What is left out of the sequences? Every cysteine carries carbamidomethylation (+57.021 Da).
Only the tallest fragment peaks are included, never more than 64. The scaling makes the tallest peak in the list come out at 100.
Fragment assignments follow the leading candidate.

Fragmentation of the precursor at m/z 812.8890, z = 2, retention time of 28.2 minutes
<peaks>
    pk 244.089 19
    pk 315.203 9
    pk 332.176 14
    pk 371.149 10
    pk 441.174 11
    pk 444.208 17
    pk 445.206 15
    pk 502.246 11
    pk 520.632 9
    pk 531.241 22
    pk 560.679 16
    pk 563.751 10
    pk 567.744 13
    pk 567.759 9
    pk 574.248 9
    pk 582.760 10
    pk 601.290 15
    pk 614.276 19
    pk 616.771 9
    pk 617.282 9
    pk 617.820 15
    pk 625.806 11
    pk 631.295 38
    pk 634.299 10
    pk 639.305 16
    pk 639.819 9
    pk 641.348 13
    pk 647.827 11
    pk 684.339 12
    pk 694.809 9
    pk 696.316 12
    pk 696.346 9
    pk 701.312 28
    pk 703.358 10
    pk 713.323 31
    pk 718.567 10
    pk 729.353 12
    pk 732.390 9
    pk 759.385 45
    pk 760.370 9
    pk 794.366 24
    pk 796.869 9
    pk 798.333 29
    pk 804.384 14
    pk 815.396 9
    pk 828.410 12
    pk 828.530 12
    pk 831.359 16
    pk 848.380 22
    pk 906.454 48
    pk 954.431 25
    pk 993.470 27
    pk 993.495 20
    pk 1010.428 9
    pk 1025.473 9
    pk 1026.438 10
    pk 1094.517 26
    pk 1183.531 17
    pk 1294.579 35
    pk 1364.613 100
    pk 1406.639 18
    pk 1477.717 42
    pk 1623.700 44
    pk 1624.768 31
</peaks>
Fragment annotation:
* 631.295 = y6
* 759.385 = y7 +K
* 906.454 = y8 +F
* 993.495 = y9 +S
* 444.208 = b4
* 531.241 = b5 +S
* 1364.613 = b13
* 1477.717 = b14 +I
* 1406.639 = y13-H2O
* 760.370 = y14-H2O^2+
* 614.276 = b6-H2O
* 701.312 = b7-H2O
* 848.380 = b8-H2O
* 804.384 = prec-NH3^2+
* 1624.768 = prec
Best hit: SLQDSTSFKPASDIE
Confidence in the match: firm
Other candidates: n/a
Modifications: none
Elemental formula: C69H109N17O28
Theoretical neutral mass: 1623.7628 Da
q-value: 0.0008
Order taken from the database: S1-D4, P10-D13

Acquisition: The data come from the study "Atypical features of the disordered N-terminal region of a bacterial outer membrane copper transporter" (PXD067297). Sample from Caulobacter vibrioides NA1000. Protease: trypsin. Data were collected on timsTOF Pro.